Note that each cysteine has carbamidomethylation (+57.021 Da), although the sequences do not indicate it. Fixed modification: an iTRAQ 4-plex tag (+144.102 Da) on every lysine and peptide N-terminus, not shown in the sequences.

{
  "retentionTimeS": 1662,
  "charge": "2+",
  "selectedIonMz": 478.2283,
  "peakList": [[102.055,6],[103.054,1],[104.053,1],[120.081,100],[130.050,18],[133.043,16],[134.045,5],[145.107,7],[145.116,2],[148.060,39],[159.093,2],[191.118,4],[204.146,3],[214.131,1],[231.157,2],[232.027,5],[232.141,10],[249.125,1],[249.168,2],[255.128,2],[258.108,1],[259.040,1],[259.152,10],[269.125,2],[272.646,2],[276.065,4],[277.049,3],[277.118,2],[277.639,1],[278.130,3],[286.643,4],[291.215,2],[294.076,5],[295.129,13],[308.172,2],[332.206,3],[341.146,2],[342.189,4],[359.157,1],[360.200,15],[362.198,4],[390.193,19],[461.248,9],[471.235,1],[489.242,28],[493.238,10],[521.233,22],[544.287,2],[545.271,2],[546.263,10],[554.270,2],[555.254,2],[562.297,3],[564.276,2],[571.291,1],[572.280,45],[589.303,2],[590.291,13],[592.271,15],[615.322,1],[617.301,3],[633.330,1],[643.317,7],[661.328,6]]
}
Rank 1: SQETAFE 0.99
Molecular formula: C38[13C]3H62N9[15N]O16
Precursor mass error: +0.4 ppm
Share of listed intensity explained: 64%
Backbone bonds with an ion: 6 of 6
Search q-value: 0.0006
Protein: Ubiquitin-conjugating enzyme E2 G1 (UBE2G1, P62253)
Order not fixed by the main ion series: none
Assigned peaks: 120.081 -> immonium F; 572.280 -> b4-H2O; 148.060 -> y1; 489.242 -> b3; 130.050 -> y1-H2O; 360.200 -> b2; 590.291 -> b4; 295.129 -> y2; 232.141 -> b1; 461.248 -> a3; 643.317 -> b5-H2O; 102.055 -> immonium E; 661.328 -> b5; 342.189 -> b2-H2O; 204.146 -> a1; 332.206 -> a2; 562.297 -> a4; 341.146 -> internal QET-H2O; 277.118 -> y2-H2O; 471.235 -> b3-H2O; 258.108 -> internal QE; 359.157 -> internal QET; 633.330 -> a5

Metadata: The sample comes from Homo sapiens. Quantitative proteomics comparing a metastatic clone of the colorectal cancer cell line HCT116 with its non-metastatic parent clone. Samples were iTRAQ 4-plex labelled (metastatic: 116/117. The proteins had been digested by trypsin. The experiment used LTQ Orbitrap Velos as its mass spectrometer.